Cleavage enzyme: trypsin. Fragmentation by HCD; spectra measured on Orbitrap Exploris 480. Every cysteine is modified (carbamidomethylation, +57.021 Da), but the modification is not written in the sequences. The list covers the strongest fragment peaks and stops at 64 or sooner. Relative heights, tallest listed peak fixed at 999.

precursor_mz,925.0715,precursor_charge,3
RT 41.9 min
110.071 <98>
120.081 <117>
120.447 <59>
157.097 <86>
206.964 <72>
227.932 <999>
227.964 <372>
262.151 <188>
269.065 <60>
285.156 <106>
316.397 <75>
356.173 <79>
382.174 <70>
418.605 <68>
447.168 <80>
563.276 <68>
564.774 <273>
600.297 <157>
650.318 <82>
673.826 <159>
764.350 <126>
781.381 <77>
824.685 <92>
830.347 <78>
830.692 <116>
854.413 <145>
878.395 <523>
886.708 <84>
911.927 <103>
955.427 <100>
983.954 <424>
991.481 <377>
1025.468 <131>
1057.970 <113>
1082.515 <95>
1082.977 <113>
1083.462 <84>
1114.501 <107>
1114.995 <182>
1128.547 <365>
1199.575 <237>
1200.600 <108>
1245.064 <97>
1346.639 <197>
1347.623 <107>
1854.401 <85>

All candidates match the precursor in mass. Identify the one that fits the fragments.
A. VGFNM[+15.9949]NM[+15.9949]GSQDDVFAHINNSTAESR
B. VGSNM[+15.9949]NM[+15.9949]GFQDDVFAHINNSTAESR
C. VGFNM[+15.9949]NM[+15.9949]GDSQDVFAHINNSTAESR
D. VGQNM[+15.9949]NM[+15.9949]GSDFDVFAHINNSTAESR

VGQNM[+15.9949]NM[+15.9949]GSDFDVFAHINNSTAESR, choice D.

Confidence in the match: 99%
Peaks accounted for:
immonium H 110.071
immonium F 120.081
b2 157.097
y2 262.151
b3 285.156
internal FAH 356.173
b4-NH3 382.174
internal GQNM[+15.9949] 447.168
y5 563.276
y10++ 564.774
y11++ 600.297
y6 650.318
y12++ 673.826
y7 764.350
y15++ 854.413
y8 878.395
y16++ 911.927
y17++ 955.427
y18++ 983.954
y9 991.481
y20++ 1114.501
y20++ iso1 1114.995
y10 1128.547
y11 1199.575
y12 1346.639